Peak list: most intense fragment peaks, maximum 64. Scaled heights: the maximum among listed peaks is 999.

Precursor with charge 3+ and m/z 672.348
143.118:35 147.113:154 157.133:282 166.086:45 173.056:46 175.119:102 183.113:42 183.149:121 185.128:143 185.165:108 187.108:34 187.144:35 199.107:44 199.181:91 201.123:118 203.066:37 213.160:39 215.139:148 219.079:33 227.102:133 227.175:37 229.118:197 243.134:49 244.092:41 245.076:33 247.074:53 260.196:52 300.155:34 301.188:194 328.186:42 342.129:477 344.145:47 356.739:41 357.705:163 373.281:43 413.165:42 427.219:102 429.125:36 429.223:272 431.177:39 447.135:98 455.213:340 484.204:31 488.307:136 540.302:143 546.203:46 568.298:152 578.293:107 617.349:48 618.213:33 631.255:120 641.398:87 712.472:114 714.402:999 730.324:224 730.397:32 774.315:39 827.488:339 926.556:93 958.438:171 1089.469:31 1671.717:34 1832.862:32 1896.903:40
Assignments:
147.11 → y1
157.13 → a2
185.13 → b2
185.17 → internal-VL-CO
187.14 → y3++
199.11 → internal-PE-CO
199.18 → internal-LL-CO
201.12 → internal-LD-CO
203.07 → internal-DS
213.16 → internal-VL
219.08 → internal-DM-CO
227.10 → internal-PE
227.18 → internal-LL
229.12 → internal-LD
245.08 → internal-DE
247.07 → internal-DM
260.20 → y2
300.16 → b3
328.19 → internal-VLD
342.13 → internal-PED
344.15 → internal-DEV
357.71 → y6++
373.28 → y3
431.18 → internal-LDSD
447.14 → internal-DSDE
455.21 → internal-IPED
484.20 → b5-H2O
488.31 → y4
568.30 → internal-PEDLL
617.35 → y5
631.26 → b6
714.40 → y6
730.32 → b7
827.49 → y7
926.56 → y8
958.44 → b9
1089.47 → b10
ID: ALDSDEVLDMVIPEDLLK (0.99)
PTMs: none | Cleavages seen: 13 of 17 | Taxon: Coprothermobacter proteolyticus | Observed mass: 2014.022 Da

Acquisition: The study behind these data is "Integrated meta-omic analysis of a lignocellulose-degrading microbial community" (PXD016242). Cells separated from substrate by centrifugation, bead-beating lysis, SDS-PAGE with each lane cut into 16 slices, in-gel trypsin digestion, C18 desalting; nanoLC-MS/MS on Q Exactive, 90 min gradient, data-dependent top-10, label-free quantification. The sample: organism: SEM1b microbial consortium (Ruminiclostridium thermocellum, Coprothermobacter proteolyticus, Methanothermobacter thermautotrophicus and others); material: cells from culture; medium: spruce cellulose medium; time: 13 h. The enzyme used for digestion was trypsin. Fragmentation by HCD; spectra measured on Q Exactive.